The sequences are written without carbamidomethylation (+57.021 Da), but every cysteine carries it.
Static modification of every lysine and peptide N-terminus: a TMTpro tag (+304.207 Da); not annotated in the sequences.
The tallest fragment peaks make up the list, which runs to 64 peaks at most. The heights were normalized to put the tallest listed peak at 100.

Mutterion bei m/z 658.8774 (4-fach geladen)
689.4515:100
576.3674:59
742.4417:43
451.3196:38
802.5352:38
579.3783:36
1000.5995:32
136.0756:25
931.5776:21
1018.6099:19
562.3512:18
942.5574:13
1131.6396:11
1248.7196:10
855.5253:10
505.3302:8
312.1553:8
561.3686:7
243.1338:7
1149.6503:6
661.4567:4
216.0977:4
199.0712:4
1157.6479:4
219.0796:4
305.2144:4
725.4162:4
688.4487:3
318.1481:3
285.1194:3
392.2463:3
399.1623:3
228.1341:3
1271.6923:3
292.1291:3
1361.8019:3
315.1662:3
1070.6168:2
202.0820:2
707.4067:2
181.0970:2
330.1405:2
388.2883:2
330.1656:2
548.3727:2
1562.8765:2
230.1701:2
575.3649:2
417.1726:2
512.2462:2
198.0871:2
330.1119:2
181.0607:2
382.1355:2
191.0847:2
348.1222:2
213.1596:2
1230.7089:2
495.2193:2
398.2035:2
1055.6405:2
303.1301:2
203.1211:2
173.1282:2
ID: SLAILESMVLNSQSLYQK
Certainty: 99%
Competing matches: none in contention
Modified residues: only the fixed ones
Molecular formula: C105[13C]14H200N24[15N]4O35S
Calculated mass: 2631.4803 Da
Intensity explained: 94%
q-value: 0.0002
Protein match: Engulfment and cell motility 2 (Elmo2, A0A8I6G6K9)
Protein positions: 207-224
Precursor neutral mass: 2631.480 Da
Ions assigned: 451.3196 y1+; 579.3783 y2+; 742.4417 y3+; 855.5253 y4+; 942.5574 y5+; 1070.6168 y6+; 1157.6479 y7+; 1271.6923 y8+; 392.2463 b1+; 505.3302 b2+; 576.3674 b3+; 689.4515 b4+; 802.5352 b5+; 931.5776 b6+; 1018.6099 b7+; 1149.6503 b8+; 1248.7196 b9+; 1361.8019 b10+; 1562.8765 b12+; 561.3686 y2-H2O+; 562.3512 y2-NH3+; 725.4162 y3-NH3+; 1000.5995 b7-H2O+; 1131.6396 b8-H2O+; 1230.7089 b9-H2O+; 548.3727 a3+; 661.4567 a4+; 191.0847 int. SM-CO; 198.0871 int. SQ-H2O; 202.0820 int. NS; 213.1596 int. VL; 216.0977 int. SQ; 219.0796 int. SM; 228.1341 int. LN; 243.1338 int. LE; 285.1194 int. SQS-H2O; 292.1291 int. YQ; 303.1301 int. SQS; 312.1553 int. LES-H2O; 315.1662 int. LNS; 318.1481 int. SMV; 330.1119 int. ESM-H2O; 330.1405 int. NSQ; 330.1656 int. LES; 348.1222 int. ESM; 417.1726 int. NSQS; 136.0756 Imm-Y; 305.2144 tag ion

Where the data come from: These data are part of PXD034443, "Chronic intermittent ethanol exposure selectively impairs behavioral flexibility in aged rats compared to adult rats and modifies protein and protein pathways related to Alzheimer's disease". Organism(s): Rattus norvegicus. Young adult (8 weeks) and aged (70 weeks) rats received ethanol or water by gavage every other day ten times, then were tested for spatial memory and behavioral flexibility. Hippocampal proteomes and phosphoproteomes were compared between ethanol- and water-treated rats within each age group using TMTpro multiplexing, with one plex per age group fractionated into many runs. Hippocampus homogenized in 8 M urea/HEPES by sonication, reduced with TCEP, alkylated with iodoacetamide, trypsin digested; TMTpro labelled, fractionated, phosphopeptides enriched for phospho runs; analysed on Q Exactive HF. Proteolytic enzyme: trypsin. Spectrometer: Q Exactive HF.